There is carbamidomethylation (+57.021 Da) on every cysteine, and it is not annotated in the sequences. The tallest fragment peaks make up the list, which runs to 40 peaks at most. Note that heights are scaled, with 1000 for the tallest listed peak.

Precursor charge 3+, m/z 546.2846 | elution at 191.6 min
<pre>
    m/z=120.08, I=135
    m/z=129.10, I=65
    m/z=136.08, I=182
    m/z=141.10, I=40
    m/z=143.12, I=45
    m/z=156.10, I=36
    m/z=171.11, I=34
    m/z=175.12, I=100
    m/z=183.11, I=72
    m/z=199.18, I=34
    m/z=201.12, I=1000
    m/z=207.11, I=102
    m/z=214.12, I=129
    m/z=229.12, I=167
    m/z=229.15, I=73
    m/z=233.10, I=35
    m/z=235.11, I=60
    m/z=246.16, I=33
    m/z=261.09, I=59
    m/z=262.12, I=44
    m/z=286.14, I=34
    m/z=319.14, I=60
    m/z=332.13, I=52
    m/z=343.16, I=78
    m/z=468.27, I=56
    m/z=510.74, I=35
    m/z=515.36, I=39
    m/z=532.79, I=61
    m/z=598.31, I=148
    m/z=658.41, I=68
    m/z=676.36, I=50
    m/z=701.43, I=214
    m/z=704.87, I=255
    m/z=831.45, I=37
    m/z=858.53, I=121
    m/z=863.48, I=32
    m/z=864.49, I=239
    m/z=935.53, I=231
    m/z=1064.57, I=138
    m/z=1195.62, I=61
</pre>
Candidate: DLGGVMEAYGEVLKR (confident, 99%)
Mods: none | Chemical formula: C71H117N19O23S | Theoretical neutral mass: 1635.8290 Da | Precursor mass error: +1.8 ppm | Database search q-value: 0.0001 | Precursor neutral mass: 1635.832 Da
Peak identities: 136.08 imm Y | 143.12 internal-LG-CO | 171.11 internal-LG | 175.12 y1 | 201.12 a2 | 207.11 internal-AY-CO | 214.12 internal-GGV | 229.12 b2 | 233.10 internal-ME-CO | 235.11 internal-AY | 261.09 internal-ME | 286.14 b3 | 332.13 internal-MEA | 343.16 b4 | 468.27 y8^2 | 515.36 y4 | 532.79 y9^2 | 598.31 y10^2 | 676.36 y12^2 | 701.43 y6 | 704.87 y13^2 | 864.49 y7 | 935.53 y8 | 1064.57 y9 | 1195.62 y10

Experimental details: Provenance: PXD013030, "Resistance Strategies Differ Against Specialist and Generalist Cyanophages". The sample: organism: Synechococcus; treatment: cyanophage infection. The proteins had been digested by trypsin. Fragmentation was carried out by HCD, with Q Exactive as the instrument.